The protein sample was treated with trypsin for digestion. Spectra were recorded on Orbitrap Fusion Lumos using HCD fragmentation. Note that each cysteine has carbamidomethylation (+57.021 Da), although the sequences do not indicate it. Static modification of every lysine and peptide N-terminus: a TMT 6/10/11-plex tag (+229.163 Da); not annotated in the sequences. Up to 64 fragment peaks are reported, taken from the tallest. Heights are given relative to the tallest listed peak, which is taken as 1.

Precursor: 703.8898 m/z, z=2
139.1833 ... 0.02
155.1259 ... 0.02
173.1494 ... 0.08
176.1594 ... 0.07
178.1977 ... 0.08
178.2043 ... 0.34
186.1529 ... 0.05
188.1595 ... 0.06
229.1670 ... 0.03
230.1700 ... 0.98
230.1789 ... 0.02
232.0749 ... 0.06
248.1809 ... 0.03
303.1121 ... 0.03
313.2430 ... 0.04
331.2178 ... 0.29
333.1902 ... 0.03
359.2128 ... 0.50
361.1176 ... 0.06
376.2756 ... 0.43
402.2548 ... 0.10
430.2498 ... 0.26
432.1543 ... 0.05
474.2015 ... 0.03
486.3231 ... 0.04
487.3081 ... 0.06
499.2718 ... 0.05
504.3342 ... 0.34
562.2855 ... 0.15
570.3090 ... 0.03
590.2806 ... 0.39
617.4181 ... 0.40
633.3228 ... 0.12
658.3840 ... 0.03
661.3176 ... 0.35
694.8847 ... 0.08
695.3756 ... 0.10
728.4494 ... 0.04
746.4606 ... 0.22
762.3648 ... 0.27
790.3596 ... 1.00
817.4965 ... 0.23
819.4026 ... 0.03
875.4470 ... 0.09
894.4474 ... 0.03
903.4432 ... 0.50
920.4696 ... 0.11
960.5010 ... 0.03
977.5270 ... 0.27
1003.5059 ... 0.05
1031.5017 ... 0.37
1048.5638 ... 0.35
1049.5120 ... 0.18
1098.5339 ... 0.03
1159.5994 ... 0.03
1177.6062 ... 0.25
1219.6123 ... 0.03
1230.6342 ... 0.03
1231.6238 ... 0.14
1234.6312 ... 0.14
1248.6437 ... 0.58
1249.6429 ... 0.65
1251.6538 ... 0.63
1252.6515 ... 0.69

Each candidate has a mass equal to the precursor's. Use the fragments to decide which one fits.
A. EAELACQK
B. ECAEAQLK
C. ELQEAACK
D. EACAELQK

D

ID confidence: confident, 99%
Fragment ions: 230.1700 is tag ion, 232.0749 is int(AC), 303.1121 is int(ACA), 331.2178 is a1, 359.2128 is b1, 361.1176 is int(CAE), 376.2756 is y1, 402.2548 is a2, 430.2498 is b2, 432.1543 is int(ACAE), 474.2015 is int(CAEL), 486.3231 is y2-H2O, 487.3081 is y2-NH3, 504.3342 is y2, 562.2855 is a3, 590.2806 is b3, 617.4181 is y3, 633.3228 is a4, 661.3176 is b4, 694.8847 is precursor-H2O^2, 695.3756 is precursor-NH3^2, 728.4494 is y4-H2O, 746.4606 is y4, 762.3648 is a5, 790.3596 is b5, 817.4965 is y5, 875.4470 is a6, 903.4432 is b6, 960.5010 is y6-NH3, 977.5270 is y6, 1003.5059 is a7, 1031.5017 is b7, 1048.5638 is y7